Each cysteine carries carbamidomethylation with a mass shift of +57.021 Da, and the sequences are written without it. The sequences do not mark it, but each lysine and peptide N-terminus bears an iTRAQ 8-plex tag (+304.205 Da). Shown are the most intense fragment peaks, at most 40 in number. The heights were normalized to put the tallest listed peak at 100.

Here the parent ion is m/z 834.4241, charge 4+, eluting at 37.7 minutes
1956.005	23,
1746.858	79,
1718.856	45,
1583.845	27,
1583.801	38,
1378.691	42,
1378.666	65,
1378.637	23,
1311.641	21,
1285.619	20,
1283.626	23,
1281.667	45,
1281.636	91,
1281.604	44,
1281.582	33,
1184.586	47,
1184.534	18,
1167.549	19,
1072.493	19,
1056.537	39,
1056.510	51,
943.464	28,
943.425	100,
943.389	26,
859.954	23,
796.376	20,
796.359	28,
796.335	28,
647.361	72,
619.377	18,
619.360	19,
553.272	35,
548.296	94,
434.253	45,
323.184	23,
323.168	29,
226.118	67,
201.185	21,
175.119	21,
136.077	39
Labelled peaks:
mz,ion
175.12,y1 +R
553.27,y4 +SQY
796.36,y6 +NE
943.43,y7 +F
1056.51,y8 +I
1184.59,y9 +Q
1281.64,y10 +P
1378.67,y11 +P
434.25,b1 +E
548.30,b2 +N
647.36,b3 +V
1583.80,b12
1746.86,b13 +Y
1167.55,y9-NH3
619.38,a3
226.12,int PQ
136.08,immonium Y
First choice: ENVPENNRPATGYPLPPQIFNESQYR
Probability correct: 99%
Close rivals: -
PTMs: only the fixed ones
Calculated mass: 3333.6685 Da
Precursor mass error: -0.4 ppm
Share of listed intensity explained: 59%
Backbone bonds with an ion: 13 of 25
Source protein: SH3 domain-binding glutamic acid-rich-like protein 1 (SH3BGRL, A0ABI7VRT6)
Observed mass: 3333.667 Da

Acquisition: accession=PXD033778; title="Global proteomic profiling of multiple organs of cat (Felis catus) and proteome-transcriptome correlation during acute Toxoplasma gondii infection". Source species: Felis catus. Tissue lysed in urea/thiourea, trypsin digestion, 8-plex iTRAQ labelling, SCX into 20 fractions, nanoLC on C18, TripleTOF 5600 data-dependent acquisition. Conditions of this sample: time: 7 days post-infection. enzyme=trypsin. Spectra were acquired on TripleTOF 5600.